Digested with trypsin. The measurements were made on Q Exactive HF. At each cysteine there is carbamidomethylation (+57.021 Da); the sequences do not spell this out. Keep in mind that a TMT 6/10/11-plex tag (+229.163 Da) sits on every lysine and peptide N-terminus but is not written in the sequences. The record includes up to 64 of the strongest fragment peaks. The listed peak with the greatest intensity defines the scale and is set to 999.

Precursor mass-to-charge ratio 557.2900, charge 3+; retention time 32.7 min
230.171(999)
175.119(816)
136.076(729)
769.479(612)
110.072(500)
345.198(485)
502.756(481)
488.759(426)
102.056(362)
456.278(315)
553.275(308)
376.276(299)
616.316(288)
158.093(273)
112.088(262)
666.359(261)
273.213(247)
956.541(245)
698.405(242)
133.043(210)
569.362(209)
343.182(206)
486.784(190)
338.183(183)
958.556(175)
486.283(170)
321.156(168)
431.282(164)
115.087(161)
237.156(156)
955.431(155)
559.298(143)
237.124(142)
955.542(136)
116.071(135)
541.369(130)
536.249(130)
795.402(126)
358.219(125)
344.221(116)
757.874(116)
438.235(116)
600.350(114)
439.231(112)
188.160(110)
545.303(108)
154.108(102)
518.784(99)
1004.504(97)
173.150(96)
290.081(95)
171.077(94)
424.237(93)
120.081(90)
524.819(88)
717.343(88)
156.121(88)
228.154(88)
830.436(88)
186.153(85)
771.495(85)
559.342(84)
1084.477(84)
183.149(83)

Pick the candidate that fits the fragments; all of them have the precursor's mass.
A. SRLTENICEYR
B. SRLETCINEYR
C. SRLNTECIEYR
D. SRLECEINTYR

It is D, SRLECEINTYR.

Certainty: confident, 99%
Fragment ions:
102.06 E immonium
112.09 R-NH3 immonium
133.04 C(cam) immonium
136.08 Y immonium
158.09 y1-NH3
175.12 y1
230.17 whole tag
237.16 b2²⁺
290.08 int EC
321.16 y2-NH3
338.18 y2
358.22 b4²⁺
438.24 b5²⁺
439.23 y3
456.28 b2-NH3
502.76 b6²⁺
536.25 y4-NH3
553.28 y4
559.30 b7²⁺
569.36 b3-NH3
616.32 b8²⁺
666.36 y5
698.41 b4-NH3
795.40 y6
955.43 y7
1004.50 b6
1084.48 y8